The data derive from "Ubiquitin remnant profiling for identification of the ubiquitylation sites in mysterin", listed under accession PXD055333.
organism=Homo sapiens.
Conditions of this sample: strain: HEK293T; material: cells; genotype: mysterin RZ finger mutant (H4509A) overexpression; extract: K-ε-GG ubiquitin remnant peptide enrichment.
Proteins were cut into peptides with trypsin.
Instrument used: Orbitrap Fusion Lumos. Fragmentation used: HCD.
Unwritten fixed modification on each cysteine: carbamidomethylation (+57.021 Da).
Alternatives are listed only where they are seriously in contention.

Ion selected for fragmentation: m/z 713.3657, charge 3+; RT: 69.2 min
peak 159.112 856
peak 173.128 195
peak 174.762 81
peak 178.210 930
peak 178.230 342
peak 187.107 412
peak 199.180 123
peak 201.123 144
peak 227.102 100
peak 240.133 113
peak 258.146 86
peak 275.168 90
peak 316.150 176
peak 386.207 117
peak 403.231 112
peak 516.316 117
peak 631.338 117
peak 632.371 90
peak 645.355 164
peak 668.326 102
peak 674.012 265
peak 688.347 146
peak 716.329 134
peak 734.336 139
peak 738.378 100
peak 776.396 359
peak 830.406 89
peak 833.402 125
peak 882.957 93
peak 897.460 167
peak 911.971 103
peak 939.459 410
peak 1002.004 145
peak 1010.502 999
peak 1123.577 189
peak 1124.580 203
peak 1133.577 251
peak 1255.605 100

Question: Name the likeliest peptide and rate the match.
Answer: SVEVETQK[+114.0429]LAYMELQQK (0.99)

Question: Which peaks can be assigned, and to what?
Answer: 1010.502 y_8+, 159.112 a_2+, 187.107 b_2+, 939.459 y_7+, 776.396 y_6+, 1124.580 y_9+ M+1, 1123.577 y_9+, 316.150 b_3+, 645.355 y_5+, 516.316 y_4+, 386.207 y_3-NH3+, 403.231 y_3+, 911.971 y_14++, 275.168 y_2+, 258.146 y_2-NH3+